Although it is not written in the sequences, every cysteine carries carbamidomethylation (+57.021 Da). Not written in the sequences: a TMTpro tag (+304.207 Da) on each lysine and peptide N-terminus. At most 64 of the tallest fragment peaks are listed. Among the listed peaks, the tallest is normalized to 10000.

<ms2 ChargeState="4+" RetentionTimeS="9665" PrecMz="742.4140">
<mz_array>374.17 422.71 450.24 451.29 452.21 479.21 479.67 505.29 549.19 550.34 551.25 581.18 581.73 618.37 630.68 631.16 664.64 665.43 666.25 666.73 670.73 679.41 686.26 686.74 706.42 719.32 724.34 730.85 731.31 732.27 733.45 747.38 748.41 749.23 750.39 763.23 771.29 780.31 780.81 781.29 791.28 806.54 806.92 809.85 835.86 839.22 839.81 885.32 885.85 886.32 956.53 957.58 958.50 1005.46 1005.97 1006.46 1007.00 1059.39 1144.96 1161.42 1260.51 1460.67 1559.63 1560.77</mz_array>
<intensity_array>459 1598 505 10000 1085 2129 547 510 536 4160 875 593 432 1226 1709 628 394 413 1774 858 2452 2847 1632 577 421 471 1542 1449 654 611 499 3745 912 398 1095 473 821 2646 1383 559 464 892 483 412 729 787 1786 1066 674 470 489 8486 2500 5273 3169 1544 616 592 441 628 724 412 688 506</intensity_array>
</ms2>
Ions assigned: 451.29 y1; 550.34 y2; 679.41 y3; 750.39 y4; 731.31 y11^2+; 1005.46 y15^2+; 505.29 b2; 618.37 b3; 747.38 b4; 422.71 b5^2+; 957.58 b6; 809.85 b11^2+; 452.21 y1 13C; 551.25 y2 13C; 748.41 b4 13C; 958.50 b6 13C
Top candidate: LSLEPLPCYQLELDAAVAEVK - secure
Modifications: only the fixed ones
Formula: C122[13C]14H222N26[15N]4O40S
Monoisotopic mass: 2965.6331 Da
Precursor mass error: -2.1 ppm
Backbone bonds with an ion: 11 of 20
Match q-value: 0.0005
Protein's organism: Homo sapiens
Measured neutral mass: 2965.627 Da
Residues the ladder does not order: L1-S2, P7-Q10, E12-V17

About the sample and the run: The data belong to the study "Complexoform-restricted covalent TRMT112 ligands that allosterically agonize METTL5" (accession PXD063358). Species: Homo sapiens. Recorded for this sample: strain: Ramos; material: cells; extract: streptavidin enrichment of probe-labelled proteins (protein-directed ABPP); method: TMT multiplex, MS3, Orbitrap; multiplexed conditions: DMSO or competitors FWG-1A, FWG-1B, FWG-2A, FWG-2B (50 µM, 3 h) followed by alkyne probes FWG-3A, FWG-3B, FWG-4A, FWG-4B (10 µM, 1 h); fraction: 08. The protein sample was treated with trypsin for digestion. Peptide fragmentation: CID. MS2 resolution: low (0.5 m/z tolerance).